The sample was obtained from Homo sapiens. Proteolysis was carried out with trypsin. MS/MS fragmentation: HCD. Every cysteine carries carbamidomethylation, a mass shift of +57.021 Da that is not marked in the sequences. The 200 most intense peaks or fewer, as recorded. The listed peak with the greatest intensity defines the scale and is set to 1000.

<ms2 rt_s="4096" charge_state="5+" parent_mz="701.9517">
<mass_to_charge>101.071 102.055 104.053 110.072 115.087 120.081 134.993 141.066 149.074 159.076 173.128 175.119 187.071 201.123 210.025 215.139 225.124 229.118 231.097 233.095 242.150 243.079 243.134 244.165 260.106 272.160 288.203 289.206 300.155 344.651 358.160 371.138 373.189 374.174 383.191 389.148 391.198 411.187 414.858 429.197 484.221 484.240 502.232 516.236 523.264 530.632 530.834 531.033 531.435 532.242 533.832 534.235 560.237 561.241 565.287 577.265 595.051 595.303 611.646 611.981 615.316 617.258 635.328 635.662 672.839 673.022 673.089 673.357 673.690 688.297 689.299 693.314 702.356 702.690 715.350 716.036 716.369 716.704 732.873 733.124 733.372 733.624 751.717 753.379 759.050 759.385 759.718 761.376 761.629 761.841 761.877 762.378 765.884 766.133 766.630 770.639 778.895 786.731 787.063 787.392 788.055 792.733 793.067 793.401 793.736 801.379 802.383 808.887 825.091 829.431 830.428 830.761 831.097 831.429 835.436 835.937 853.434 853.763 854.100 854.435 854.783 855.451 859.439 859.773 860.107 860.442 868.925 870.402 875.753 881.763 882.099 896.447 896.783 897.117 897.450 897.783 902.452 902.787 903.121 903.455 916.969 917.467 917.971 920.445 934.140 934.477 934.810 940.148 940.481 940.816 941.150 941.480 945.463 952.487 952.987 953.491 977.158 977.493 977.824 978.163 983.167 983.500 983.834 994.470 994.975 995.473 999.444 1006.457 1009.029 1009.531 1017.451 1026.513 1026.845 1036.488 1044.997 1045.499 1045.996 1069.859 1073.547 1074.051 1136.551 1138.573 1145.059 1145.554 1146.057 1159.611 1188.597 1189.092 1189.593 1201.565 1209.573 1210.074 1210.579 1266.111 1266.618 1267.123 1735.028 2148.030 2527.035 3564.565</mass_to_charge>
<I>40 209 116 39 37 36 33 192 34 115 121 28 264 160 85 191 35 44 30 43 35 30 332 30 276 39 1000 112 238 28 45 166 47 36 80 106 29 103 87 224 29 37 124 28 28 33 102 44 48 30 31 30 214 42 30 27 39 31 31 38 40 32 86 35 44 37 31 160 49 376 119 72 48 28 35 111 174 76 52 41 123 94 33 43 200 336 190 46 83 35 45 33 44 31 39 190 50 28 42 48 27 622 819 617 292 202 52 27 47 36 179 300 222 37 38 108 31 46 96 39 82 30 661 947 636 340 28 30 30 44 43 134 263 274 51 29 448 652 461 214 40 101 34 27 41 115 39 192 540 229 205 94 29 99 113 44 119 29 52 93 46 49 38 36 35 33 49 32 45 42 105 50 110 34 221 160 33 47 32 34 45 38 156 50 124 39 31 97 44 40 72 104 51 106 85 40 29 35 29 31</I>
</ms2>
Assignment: ADLEMQIESLTEELAYLKKNHEEEMKDLR - confident
Theoretical neutral mass: 3504.7116 Da
Intensity explained: 69%
Organism: Homo sapiens
Observed mass: 3504.722 Da
Order not fixed by the main ion series: A1-D2, K18-E22, E23-D27
Labelled peaks: 288.203 is y(2)+, 859.773 is y(21)+++ isotope, 793.067 is y(19)+++ isotope, 859.439 is y(21)+++, 902.787 is y(22)+++ isotope, 860.107 is y(21)+++ 2nd isotope, 792.733 is y(19)+++, 793.401 is y(19)+++ 2nd isotope, 940.481 is y(23)+++ isotope, 903.121 is y(22)+++ 2nd isotope, 902.452 is y(22)+++, 688.297 is b(6)+, 860.442 is y(21)+++ 3rd isotope, 759.385 is y(18)+++ isotope, 243.134 is internal-LE, 830.761 is y(20)+++ isotope, 793.736 is y(19)+++ 3rd isotope, 260.106 is internal-MQ, 187.071 is b(2)+, 300.155 is b(3)+, 940.816 is y(23)+++ 2nd isotope, 429.197 is b(4)+, 831.097 is y(20)+++ 2nd isotope, 560.237 is b(5)+, 903.455 is y(22)+++ 3rd isotope, 102.055 is imm(E), 941.150 is y(23)+++ 3rd isotope, 801.379 is b(7)+, 759.050 is y(18)+++, 940.148 is y(23)+++, 215.139 is internal-LT, 759.718 is y(18)+++ 2nd isotope, 830.428 is y(20)+++, 716.369 is y(17)+++ isotope, 371.138 is internal-EMQ-H2O, 201.123 is internal-SL, 502.232 is internal-LEMQ, 173.128 is internal-SL-CO, 689.299 is b(6)+ isotope, 104.053 is imm(M), 159.076 is a(2)+, 952.987 is y(15)++ isotope, 289.206 is y(2)+ isotope, 716.036 is y(17)+++, 1026.845 is y(25)+++ isotope, 389.148 is internal-EMQ, 1017.451 is b(9)+, 411.187 is b(4)-H2O+, 952.487 is y(15)++, 635.328 is y(15)+++, 716.704 is y(17)+++ 2nd isotope, 802.383 is b(7)+ isotope, 778.895 is y(12)++, 1026.513 is y(25)+++, 999.444 is b(9)-H2O+, 373.189 is internal-MQI, 1009.029 is y(16)++, 358.160 is internal-DLE, 953.491 is y(15)++ 2nd isotope, 229.118 is internal-DL, 1009.531 is y(16)++ isotope, 561.241 is b(5)+ isotope, 101.071 is imm(Q), 916.969 is y(14)++, 272.160 is a(3)+, 110.072 is imm(H), 611.981 is y(14)+++ isotope, 835.436 is y(13)++, 673.022 is y(16)+++, 831.429 is y(20)+++ 3rd isotope, 374.174 is internal-LEM, 225.124 is internal-LE-H2O, 635.662 is y(15)+++ isotope, 242.150 is internal-QI, 1074.051 is y(17)++ isotope, 1073.547 is y(17)++, 1188.597 is y(19)++, 611.646 is y(14)+++, 532.242 is a(5)+, 231.097 is internal-TE, 175.119 is y(1)+, 920.445 is y(7)+